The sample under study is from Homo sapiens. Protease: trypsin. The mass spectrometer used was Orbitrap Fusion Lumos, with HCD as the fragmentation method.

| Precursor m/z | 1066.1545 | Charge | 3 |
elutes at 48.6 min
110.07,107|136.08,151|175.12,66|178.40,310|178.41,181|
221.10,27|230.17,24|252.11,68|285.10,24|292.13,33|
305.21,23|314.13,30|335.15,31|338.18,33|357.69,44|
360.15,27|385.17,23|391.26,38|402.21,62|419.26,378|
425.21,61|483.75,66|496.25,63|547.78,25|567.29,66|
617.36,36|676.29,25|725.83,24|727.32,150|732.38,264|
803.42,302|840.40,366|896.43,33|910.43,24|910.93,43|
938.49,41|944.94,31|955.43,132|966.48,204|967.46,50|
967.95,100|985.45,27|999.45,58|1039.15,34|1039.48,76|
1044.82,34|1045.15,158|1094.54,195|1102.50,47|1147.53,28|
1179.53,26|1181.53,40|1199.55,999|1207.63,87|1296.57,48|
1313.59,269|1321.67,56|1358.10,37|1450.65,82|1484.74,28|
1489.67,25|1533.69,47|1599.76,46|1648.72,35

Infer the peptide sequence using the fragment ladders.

Given a precursor m/z of 1066.1545 and a charge of 3+, the neutral mass equals 3195.442 Da.

The y series goes from the C-terminus, and its starting value is water plus a proton (19.018):
y1 175.12: +156.10 = R
y2 338.18: +163.06 = Y
y3 425.21: +87.03 = S
y4 496.25: +71.04 = A
y5 567.29: +71.04 = A
y6 727.32: +160.03 = C(+57.02)
y7 840.40: +113.08 = L/I
y8 955.43: +115.03 = D
y9 1102.50: +147.07 = F
y10 1199.55: +97.05 = P
y11 1313.59: +114.04 = N
y12 1450.65: +137.06 = H
Difference between MH+ and the last y ion: 1745.80 = a gap, left open

In the b series, reading runs from the N-terminus and begins at a proton (1.007):
b1 419.26: +418.25 = N with the terminal +304.21
b3 617.36: +198.10 = possibly P + T (order not shown)
b4 732.38: +115.02 = D
b5 803.42: +71.04 = A
b6 966.48: +163.06 = Y
b7 1094.54: +128.06 = Q
b8 1207.63: +113.09 = L/I
b9 1321.67: +114.04 = N
b10 1484.74: +163.07 = Y
b11 1599.76: +115.02 = D

From b 1599.76, y 1450.65 and the neutral mass: 147.05 = M(+15.99)

That gives [TMTpro]-N(198.10 Da)DAYQLNYDM[Oxidation]HNPFDLC[Carbamidomethyl]AASYR; these steps do not settle the rest. L stands for leucine or isoleucine, which have the same mass.

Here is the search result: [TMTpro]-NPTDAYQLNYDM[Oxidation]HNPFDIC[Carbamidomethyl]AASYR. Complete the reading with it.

PT accounts for the 198.10 gap (calc. 198.100).
Its calculated mass is 3195.435 Da, and the precursor gives 3195.442.

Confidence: 99%
Ions assigned: 175.12 (y(1)), 338.18 (y(2)), 425.21 (y(3)), 496.25 (y(4)), 567.29 (y(5)), 727.32 (y(6)), 840.40 (y(7)), 955.43 (y(8)), 1102.50 (y(9)), 1199.55 (y(10)), 1313.59 (y(11)), 1450.65 (y(12)), 725.83 (y(12)++), 419.26 (b(1)), 617.36 (b(3)), 732.38 (b(4)), 803.42 (b(5)), 966.48 (b(6)), 1094.54 (b(7)), 1207.63 (b(8)), 1321.67 (b(9)), 1484.74 (b(10)), 1599.76 (b(11)), 999.45 (b(14)++), 1181.53 (y(10)-H2O), 1296.57 (y(11)-NH3), 1533.69 (y(13)-CH4SO), 1648.72 (y(14)-CH4SO), 391.26 (a(1)), 938.49 (a(6)), 1044.82 (precursor-CH4SO+++), 252.11 (int(HN)), 285.10 (int(M[Oxidation]H)), 292.13 (int(YQ)), 314.13 (int(PTD)), 360.15 (int(PFD)), 385.17 (int(PTDA)), 676.29 (int(PTDAYQ)), 110.07 (H immonium), 136.08 (Y immonium), 305.21 (intact tag)